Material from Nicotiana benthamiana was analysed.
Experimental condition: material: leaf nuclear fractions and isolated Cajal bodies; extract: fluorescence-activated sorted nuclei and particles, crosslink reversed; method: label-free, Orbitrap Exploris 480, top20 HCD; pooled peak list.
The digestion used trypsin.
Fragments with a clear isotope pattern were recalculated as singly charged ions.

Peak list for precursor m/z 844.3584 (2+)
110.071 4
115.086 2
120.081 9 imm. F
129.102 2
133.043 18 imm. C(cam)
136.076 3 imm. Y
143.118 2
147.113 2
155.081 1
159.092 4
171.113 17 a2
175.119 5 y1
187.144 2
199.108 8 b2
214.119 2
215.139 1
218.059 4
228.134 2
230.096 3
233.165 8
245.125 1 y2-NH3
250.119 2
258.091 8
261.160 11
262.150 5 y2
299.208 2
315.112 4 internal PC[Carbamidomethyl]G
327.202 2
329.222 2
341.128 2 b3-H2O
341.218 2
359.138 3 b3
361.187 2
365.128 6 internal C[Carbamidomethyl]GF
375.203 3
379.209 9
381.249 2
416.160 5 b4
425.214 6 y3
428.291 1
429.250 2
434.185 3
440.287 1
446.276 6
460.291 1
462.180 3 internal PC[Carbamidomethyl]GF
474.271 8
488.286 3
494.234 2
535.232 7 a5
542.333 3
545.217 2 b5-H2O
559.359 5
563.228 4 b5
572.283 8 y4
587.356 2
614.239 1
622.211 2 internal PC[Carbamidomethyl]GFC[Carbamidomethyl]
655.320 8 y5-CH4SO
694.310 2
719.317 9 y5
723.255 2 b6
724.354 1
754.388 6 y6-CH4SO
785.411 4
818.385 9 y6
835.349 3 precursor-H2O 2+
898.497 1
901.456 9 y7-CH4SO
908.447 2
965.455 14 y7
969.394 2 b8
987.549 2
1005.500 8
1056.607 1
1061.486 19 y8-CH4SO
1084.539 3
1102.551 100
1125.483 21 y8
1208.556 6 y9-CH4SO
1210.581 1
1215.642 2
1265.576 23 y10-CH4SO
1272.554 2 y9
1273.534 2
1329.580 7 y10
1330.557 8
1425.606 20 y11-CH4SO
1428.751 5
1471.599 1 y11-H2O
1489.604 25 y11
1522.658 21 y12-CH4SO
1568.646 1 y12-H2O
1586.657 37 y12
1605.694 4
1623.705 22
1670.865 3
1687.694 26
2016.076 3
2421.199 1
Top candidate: TPC[Carbamidomethyl]GFC[Carbamidomethyl]FVM[Oxidation]FYSR, 99%
PTMs: carbamidomethylation on C3, carbamidomethylation on C6 and oxidation on M9; Elemental formula: C76H106N18O20S3; Mass error: +1.7 ppm; Explained intensity: 53%; Bond coverage: 12 of 12; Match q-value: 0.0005; Observed mass: 1686.702 Da; Order not fixed by the main ion series: none